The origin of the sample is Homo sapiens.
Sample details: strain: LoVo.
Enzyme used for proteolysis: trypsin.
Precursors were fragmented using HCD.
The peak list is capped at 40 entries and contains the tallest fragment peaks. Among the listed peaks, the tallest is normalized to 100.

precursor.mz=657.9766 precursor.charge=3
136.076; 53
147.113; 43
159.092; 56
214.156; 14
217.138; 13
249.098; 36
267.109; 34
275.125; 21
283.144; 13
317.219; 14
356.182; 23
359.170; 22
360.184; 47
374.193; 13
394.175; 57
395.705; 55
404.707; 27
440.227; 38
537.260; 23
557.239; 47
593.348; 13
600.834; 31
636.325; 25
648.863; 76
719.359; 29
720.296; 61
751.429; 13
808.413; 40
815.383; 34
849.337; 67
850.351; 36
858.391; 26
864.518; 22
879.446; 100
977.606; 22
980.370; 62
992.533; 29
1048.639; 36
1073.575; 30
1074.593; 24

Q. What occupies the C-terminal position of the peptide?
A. Lysine, written K.

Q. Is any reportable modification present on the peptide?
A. Modified: yes (carbamidomethylation on C14).

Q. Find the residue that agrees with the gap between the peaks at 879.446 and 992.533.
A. The gap is 113.087, which matches leucine or isoleucine (L/I), residue mass 113.084.

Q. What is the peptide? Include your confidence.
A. HHVYVTAALMEYYC[Carbamidomethyl]SK
P(correct): 0.99

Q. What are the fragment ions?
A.
- 136.076: Imm-Y
- 147.113: y1+
- 275.125: b2+
- 356.182: b3-H2O+
- 360.184: b6-H2O++
- 374.193: b3+
- 394.175: y3+
- 395.705: b7-H2O++
- 404.707: b7++
- 440.227: b8++
- 537.260: b4+
- 557.239: y4+
- 636.325: b5+
- 719.359: b6-H2O+
- 720.296: y5+
- 808.413: b7+
- 849.337: y6+
- 879.446: b8+
- 992.533: b9+

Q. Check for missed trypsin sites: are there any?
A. None.

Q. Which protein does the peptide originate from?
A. Cleavage stimulation factor subunit 3 (CSTF3, Q12996), residues 409 to 424.

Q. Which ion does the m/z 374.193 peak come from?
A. At m/z 374.193: b3+, corresponding to the first 3 residues (HHV), charge 1+.

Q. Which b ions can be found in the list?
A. b2, b3, b4, b5, b7, b8 and b9.